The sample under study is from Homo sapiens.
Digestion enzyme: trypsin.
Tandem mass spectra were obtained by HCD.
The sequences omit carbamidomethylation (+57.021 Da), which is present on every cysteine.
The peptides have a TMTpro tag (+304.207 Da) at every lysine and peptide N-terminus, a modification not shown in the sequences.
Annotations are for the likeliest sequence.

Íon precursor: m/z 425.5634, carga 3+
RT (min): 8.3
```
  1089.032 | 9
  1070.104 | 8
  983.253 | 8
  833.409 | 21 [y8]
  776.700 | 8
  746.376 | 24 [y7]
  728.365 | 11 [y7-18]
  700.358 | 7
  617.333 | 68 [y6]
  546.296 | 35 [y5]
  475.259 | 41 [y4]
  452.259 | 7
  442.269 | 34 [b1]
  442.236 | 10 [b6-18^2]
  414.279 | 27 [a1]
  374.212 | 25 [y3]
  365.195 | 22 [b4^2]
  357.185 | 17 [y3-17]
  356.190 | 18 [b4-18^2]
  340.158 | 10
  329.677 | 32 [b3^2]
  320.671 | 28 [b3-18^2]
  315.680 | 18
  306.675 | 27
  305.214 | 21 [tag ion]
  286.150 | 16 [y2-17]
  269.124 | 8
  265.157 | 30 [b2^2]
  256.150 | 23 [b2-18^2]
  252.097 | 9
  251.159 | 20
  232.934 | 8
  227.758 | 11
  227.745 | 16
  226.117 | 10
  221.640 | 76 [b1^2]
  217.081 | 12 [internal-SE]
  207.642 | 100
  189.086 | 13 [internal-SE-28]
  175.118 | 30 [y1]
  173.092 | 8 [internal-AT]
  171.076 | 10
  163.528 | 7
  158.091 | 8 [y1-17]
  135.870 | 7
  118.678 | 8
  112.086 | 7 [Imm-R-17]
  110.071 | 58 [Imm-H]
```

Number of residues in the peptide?
9 amino acid residues.

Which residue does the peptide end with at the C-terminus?
Arginine, R.

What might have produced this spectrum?
HSEAATAQR
Conf.: 0.99

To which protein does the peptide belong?
Heterogeneous nuclear ribonucleoprotein D0 (HNRNPD, Q14103), residues 86 to 94.

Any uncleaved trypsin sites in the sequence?
No, none.

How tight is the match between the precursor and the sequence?
A theoretical m/z of 425.5639 puts the error at -1.2 ppm.